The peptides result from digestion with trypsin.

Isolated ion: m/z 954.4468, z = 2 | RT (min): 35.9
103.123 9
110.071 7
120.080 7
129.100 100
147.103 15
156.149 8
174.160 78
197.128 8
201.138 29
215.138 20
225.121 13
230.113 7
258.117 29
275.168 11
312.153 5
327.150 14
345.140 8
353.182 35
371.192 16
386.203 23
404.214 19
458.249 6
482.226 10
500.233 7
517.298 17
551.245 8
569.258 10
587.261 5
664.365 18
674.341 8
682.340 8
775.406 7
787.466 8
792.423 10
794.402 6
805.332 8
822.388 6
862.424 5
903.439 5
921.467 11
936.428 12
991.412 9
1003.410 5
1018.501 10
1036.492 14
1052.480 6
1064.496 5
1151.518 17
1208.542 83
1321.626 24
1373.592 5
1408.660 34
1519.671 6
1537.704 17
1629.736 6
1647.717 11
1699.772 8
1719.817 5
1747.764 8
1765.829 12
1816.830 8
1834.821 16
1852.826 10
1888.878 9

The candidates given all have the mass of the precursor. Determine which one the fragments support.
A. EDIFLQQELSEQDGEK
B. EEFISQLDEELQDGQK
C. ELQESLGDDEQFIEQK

Answer: C
The b and y ion matches total 0 for A, 1 for B and 15 for C.

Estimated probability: 0.99
Peak labels:
immonium F	120.080
y1-H2O	129.100
a2	215.138
b2-H2O	225.121
y2	275.168
int(QES)	345.140
b3-H2O	353.182
b3	371.192
y3-H2O	386.203
y3	404.214
b4-H2O	482.226
b4	500.233
y4	517.298
b5-H2O	569.258
b5	587.261
y5	664.365
b6-H2O	682.340
y6	792.423
y7	921.467
y8	1036.492
y9	1151.518
y10	1208.542
y11	1321.626
b12-H2O	1373.592
y12	1408.660
y13	1537.704